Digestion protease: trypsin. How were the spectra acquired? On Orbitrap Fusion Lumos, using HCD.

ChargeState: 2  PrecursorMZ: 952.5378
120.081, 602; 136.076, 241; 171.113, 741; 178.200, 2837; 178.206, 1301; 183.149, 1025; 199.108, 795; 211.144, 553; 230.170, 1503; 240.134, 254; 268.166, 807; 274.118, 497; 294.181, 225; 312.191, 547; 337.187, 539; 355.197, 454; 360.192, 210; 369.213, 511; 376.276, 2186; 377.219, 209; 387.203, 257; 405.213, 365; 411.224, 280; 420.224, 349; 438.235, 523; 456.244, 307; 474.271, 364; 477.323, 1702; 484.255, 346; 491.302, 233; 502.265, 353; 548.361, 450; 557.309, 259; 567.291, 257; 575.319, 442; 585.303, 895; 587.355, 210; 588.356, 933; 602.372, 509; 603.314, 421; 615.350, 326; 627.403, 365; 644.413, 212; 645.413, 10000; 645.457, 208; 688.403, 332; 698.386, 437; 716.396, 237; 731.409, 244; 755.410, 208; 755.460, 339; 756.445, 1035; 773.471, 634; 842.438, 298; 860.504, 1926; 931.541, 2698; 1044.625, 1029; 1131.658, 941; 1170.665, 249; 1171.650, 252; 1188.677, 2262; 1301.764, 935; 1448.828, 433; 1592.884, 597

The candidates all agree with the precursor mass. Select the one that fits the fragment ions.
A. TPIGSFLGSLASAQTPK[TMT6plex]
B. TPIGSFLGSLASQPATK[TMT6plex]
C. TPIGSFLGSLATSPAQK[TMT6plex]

B; TPIGSFLGSLASQPATK[TMT6plex]. b and y ion matches: 16 for A, 19 for B and 15 for C.

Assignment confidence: confident, 99%
Annotation: y4 at 645.413 | y7 at 931.541 | y10 at 1188.677 | y1 at 376.276 | y6 at 860.504 | y2 at 477.323 | tag ion at 230.170 | y5-NH3 at 756.445 | y8 at 1044.625 | internal-PI-CO at 183.149 | y9 at 1131.658 | y11 at 1301.764 | b6-H2O at 585.303 | internal-PIG at 268.166 | b2 at 199.108 | a2 at 171.113 | y5 at 773.471 | imm F at 120.081 | y14 at 1592.884 | internal-PI at 211.144 | b3 at 312.191 | b5-H2O at 438.235 | b4 at 369.213 | internal-PIGS at 355.197 | y3 at 548.361 | a6 at 575.319 | b7-H2O at 698.386 | y12 at 1448.828 | b6 at 603.314 | internal-IGSF at 405.213 | y4-H2O at 627.403 | internal-PIGSF at 502.265 | y5-H2O at 755.460 | a7 at 688.403 | internal-PIGSFL at 615.350 | b5 at 456.244 | b9-H2O at 842.438 | y10-NH3 at 1171.650 | y10-H2O at 1170.665 | b7 at 716.396 | b3-H2O at 294.181 | b8-H2O at 755.410